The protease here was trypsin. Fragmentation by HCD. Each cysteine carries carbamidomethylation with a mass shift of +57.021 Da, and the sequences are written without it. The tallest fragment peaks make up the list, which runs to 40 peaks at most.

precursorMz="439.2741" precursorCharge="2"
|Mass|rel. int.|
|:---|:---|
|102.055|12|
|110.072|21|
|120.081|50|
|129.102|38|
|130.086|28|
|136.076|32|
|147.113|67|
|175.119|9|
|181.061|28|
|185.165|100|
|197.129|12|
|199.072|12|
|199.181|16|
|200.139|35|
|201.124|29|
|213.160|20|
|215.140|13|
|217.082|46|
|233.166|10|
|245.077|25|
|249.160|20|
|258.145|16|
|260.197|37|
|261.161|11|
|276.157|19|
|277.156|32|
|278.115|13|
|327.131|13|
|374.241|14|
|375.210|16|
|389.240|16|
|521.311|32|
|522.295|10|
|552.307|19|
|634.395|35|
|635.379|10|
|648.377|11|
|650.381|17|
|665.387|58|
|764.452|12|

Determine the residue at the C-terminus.
K, that is, lysine.

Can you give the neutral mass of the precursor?
876.534 Da, i.e. (m/z − 1.00728) × 2.

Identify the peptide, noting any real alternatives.
LVLYLEK (confident, 98%)

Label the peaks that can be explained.
102.055 = imm. E, 129.102 = y_1-H2O, 130.086 = y_1-NH3, 136.076 = imm. Y, 147.113 = y_1, 185.165 = a_2, 213.160 = b_2, 258.145 = y_2-H2O, 276.157 = y_2, 389.240 = y_3, 552.307 = y_4, 665.387 = y_5, 764.452 = y_6

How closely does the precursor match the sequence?
Since the calculated m/z is 439.2733, the error works out to +1.8 ppm.

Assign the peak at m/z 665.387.
m/z 665.387 is y_5: the last 5 residues (LYLEK), charge 1+.

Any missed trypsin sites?
No missed cleavages.

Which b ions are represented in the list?
b2.